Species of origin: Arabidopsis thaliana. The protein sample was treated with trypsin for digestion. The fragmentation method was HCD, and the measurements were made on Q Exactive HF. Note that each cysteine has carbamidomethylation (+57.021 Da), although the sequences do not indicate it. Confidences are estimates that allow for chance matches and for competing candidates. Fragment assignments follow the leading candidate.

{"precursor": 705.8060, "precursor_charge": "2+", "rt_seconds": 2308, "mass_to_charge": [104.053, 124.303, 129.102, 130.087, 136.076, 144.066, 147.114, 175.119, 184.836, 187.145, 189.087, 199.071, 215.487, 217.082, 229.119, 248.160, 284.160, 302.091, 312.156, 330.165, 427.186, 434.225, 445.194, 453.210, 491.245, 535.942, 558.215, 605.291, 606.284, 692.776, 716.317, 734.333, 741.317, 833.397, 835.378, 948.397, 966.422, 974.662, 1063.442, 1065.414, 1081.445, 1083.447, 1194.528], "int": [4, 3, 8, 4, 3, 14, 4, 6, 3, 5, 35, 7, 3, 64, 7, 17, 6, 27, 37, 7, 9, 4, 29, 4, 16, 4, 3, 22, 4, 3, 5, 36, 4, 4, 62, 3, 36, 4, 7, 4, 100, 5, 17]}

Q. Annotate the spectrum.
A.
* 104.05 = imm M
* 129.10 = y1-H2O
* 130.09 = y1-NH3
* 147.11 = y1
* 189.09 = a2
* 199.07 = b2-H2O
* 217.08 = b2
* 229.12 = internal ID
* 248.16 = y2
* 312.16 = b3-H2O
* 330.17 = b3
* 427.19 = b4-H2O
* 434.23 = y4
* 445.19 = b4
* 491.25 = y5
* 605.29 = y6
* 716.32 = y7-H2O
* 734.33 = y7
* 835.38 = y8
* 966.42 = y9
* 1063.44 = y10-H2O
* 1081.45 = y10
* 1194.53 = y11

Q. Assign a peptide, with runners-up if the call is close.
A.
1) DTIDMTENGGETK (prob. 99%)

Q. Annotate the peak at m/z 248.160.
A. The peak at m/z 248.160 is y2: the last 2 residues (TK), charge 1+.

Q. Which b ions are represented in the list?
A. b2, b3 and b4.

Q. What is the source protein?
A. Sugar transporter ERD6 (ERD6, O04036), residues 269 to 281; number of other genes with the same peptide: 2.

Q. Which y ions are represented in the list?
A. y1, y2, y4, y5, y6, y7, y8, y9, y10 and y11.